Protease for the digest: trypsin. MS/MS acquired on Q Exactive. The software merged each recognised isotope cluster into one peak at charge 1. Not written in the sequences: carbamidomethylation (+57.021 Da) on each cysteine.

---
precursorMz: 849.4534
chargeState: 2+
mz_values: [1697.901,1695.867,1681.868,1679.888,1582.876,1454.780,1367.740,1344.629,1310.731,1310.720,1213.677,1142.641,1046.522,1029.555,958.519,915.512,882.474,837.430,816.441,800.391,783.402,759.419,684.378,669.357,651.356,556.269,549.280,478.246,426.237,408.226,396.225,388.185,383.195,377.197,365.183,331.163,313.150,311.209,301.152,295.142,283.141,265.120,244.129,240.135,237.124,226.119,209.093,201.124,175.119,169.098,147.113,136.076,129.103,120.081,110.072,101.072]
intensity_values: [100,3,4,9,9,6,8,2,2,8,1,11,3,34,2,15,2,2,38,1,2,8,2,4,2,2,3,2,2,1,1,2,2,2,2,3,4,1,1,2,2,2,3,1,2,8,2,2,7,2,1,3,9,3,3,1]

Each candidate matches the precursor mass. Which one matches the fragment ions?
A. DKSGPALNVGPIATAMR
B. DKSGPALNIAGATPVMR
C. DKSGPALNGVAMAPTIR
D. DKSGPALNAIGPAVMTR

A = DKSGPALNVGPIATAMR. Looking at matched b and y ions, we get 22 for A, 16 for B, 17 for C and 16 for D.

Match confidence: 99%
Assignments: 169.098 [internal PA] | 175.119 [y1] | 226.119 [b2-H2O] | 244.129 [b2] | 313.150 [b3-H2O] | 331.163 [b3] | 377.197 [y3] | 383.195 [b8-H2O²⁺] | 388.185 [b4] | 396.225 [internal PALN] | 478.246 [y4] | 549.280 [y5] | 556.269 [b6] | 651.356 [b7-H2O] | 669.357 [b7] | 684.378 [y14²⁺] | 759.419 [y7] | 783.402 [b8] | 816.441 [y8] | 882.474 [b9] | 915.512 [y9] | 1029.555 [y10] | 1142.641 [y11] | 1213.677 [y12] | 1310.720 [y13] | 1367.740 [y14] | 1454.780 [y15] | 1582.876 [y16] | 1697.901 [precursor]